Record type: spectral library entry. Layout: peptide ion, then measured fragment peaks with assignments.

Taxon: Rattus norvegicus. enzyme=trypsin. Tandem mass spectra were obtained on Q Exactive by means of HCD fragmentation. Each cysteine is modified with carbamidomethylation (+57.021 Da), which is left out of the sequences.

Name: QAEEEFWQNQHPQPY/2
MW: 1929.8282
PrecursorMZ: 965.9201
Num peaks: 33
155.081 251
172.108 267 a2
180.770 117
183.077 321 b2-17
200.103 312 b2
226.118 502 int(PQ)
241.082 218 int(EE-18)
259.093 519 int(EE)
279.134 999 y2
284.126 155
300.783 250
300.821 258
311.135 136 b3-18
312.120 270 b3-17
329.147 261 b3
380.170 132 int(NQH)
388.135 182 int(EEE)
441.165 288 b4-17
504.242 164 y4
569.222 199 b5-18
570.210 263 b5-17
623.299 203
694.302 209
820.442 163
883.402 312 y7
903.352 140 b7-17
994.423 232 y8-17
1011.467 324 y8
1197.532 613 y9
1344.608 380 y10
1409.601 165 b11-18
1473.628 262 y11
1603.682 187
Estimated confidence: almost certain, 99%